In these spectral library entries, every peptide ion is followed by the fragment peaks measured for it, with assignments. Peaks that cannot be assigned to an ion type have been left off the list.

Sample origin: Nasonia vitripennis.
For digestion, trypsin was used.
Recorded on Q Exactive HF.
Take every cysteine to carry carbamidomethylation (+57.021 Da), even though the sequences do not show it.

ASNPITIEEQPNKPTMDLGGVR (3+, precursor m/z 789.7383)
175.119, 76 = y(1)
183.149, 330 = int PI-CO
187.144, 114 = int IT-CO
211.144, 134 = int PI
212.103, 85 = int NP
215.138, 120 = int IT
255.109, 79 = b(3)-H2O
273.119, 123 = b(3)
294.181, 71 = int PIT-H2O
312.191, 118 = int PIT
325.188, 77 = int NPI
340.198, 178 = int PNK
370.173, 104 = b(4)
387.151, 42 = int EEQ
388.227, 49 = y(4)
466.229, 52 = b(5)-NH3
473.239, 77 = y(9)²⁺
501.313, 269 = y(5)
537.291, 48 = y(10)²⁺
554.316, 45 = int PITIE
616.344, 64 = y(6)
642.840, 254 = y(12)²⁺
697.860, 50 = y(13)-H2O²⁺
698.357, 185 = y(13)-NH3²⁺
699.030, 141 = y(19)³⁺
771.387, 130 = y(14)²⁺
826.911, 78 = y(15)-H2O²⁺
835.912, 400 = y(15)²⁺
892.452, 328 = y(16)²⁺
933.969, 48 = y(17)-H2O²⁺
934.462, 93 = y(17)-NH3²⁺
942.978, 999 = y(17)²⁺
945.481, 778 = y(9)
999.518, 238 = y(18)²⁺
1039.534, 61 = y(19)-NH3²⁺
1048.047, 784 = y(19)²⁺
1073.578, 72 = y(10)
1105.065, 60 = y(20)²⁺
1187.612, 48 = y(11)
1284.673, 482 = y(12)
1541.773, 46 = y(14)
Certainty: 0.99

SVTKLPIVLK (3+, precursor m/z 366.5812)
84.081, 218 = K-NH3 immonium
86.097, 752 = L/I immonium
129.102, 665 = y(1)-H2O
130.086, 150 = y(1)-NH3
147.112, 343 = y(1)
159.112, 999 = a(2)
173.128, 51 = int VT-CO
183.113, 36 = int VT-H2O
183.149, 81 = int LP-CO
185.165, 75 = int IV-CO
187.107, 172 = b(2)
201.123, 109 = int VT
211.144, 101 = int LP
212.139, 55 = int TK-H2O
213.159, 46 = int IV
230.150, 226 = int TK
242.187, 19 = y(2)-H2O
260.196, 164 = y(2)
285.204, 50 = y(5)²⁺
304.693, 18 = b(6)-H2O²⁺
310.212, 123 = int PIV
313.698, 20 = b(6)²⁺
325.221, 75 = int TKL-H2O
343.234, 113 = int TKL
359.266, 148 = y(3)
398.238, 21 = b(4)-H2O
423.295, 72 = int LPIV
440.288, 30 = int TKLP
456.316, 49 = y(8)²⁺
472.349, 52 = y(4)
511.325, 65 = b(5)-H2O
529.334, 83 = b(5)
569.402, 287 = y(5)
626.383, 36 = b(6)
682.485, 205 = y(6)
Certainty: 0.99

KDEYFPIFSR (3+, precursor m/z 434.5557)
120.081, 999 = F immonium
136.076, 197 = Y immonium
158.092, 34 = y(1)-NH3
175.119, 169 = y(1)
183.149, 199 = int PI-CO
207.112, 18 = int FS-CO
211.144, 77 = int PI
226.118, 15 = b(2)-H2O
235.107, 86 = int FS
244.129, 166 = b(2)
245.075, 17 = int DE
245.123, 78 = y(2)-NH3
261.158, 28 = int IF
262.150, 66 = y(2)
310.181, 174 = y(5)²⁺
355.159, 42 = b(3)-H2O
373.173, 46 = b(3)
392.193, 66 = y(3)-NH3
408.139, 50 = int DEY
409.218, 699 = y(3)
508.239, 38 = a(4)
518.224, 61 = b(4)-H2O
522.302, 305 = y(4)
536.235, 219 = b(4)
602.332, 17 = y(5)-NH3
619.355, 438 = y(5)
655.311, 88 = a(5)
665.287, 43 = b(5)-H2O
683.302, 348 = b(5)
Certainty: 0.99